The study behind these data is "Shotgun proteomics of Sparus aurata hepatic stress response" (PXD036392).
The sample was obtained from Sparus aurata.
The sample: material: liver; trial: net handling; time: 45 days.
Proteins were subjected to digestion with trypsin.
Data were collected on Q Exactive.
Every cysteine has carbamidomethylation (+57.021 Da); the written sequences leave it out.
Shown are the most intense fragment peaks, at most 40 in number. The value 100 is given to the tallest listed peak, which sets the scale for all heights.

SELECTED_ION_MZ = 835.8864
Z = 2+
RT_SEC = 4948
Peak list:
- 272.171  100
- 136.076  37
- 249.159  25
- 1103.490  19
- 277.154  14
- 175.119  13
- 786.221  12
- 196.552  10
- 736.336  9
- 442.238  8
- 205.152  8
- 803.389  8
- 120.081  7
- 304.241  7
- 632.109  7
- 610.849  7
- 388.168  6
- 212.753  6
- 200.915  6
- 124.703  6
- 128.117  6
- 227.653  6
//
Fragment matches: y1 (175.12), y2 (272.17), y7 (803.39), y10 (1103.49), b2 (277.15), a2 (249.16), F immonium (120.08), Y immonium (136.08)
Putative peptide: YLSGFGNELSSEDPR [90%]
PTMs: none; Chemical formula: C72H107N19O27; Monoisotopic mass: 1669.7584 Da; Precursor mass error: -0.1 ppm; Matched intensity: 68%; Bonds covered: 5 of 14; Protein: Homogentisate 1,2-dioxygenase (HGD, A0A671WMF0); Position in protein: 6-20; Species: Sparus aurata; Measured neutral mass: 1669.758 Da; Residues whose order the peaks leave open: Y1-L2, S3-F5, G6-E8, L9-D13